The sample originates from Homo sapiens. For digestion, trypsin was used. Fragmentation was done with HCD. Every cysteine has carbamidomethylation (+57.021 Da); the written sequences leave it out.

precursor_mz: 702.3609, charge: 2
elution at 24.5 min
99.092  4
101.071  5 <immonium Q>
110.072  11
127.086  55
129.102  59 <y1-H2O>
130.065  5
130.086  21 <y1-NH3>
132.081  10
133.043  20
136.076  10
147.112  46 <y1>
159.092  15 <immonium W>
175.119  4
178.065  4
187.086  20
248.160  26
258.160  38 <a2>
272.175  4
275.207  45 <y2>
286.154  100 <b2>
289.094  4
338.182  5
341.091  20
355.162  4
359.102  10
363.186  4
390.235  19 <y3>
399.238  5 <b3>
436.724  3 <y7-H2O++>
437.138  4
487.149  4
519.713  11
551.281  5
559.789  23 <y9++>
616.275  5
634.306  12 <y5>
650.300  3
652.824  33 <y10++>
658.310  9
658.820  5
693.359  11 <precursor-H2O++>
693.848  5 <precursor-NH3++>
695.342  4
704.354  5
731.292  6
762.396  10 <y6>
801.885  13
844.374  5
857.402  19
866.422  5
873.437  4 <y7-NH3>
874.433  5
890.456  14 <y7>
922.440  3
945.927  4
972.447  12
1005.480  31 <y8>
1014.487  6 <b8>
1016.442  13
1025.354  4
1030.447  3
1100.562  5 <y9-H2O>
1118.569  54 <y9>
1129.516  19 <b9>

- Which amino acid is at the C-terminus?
  That is lysine (K).

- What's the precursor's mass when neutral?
  In daltons, 1402.707, from (m/z − 1.00728) × 2.

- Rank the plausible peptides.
  VWLDQKEDDKK, almost certain, 99%

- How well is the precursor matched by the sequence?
  By calculation the m/z is 702.3619, which means an error of -1.4 ppm.

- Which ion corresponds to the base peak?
  m/z 286.154 is labelled b2, which refers to the first 2 residues (VW), charge 1+.

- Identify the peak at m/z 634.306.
  What appears at m/z 634.306 is y5, namely the last 5 residues (EDDKK), charge 1+.

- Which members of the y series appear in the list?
  y1, y2, y3, y5, y6, y7, y8, y9 and y10.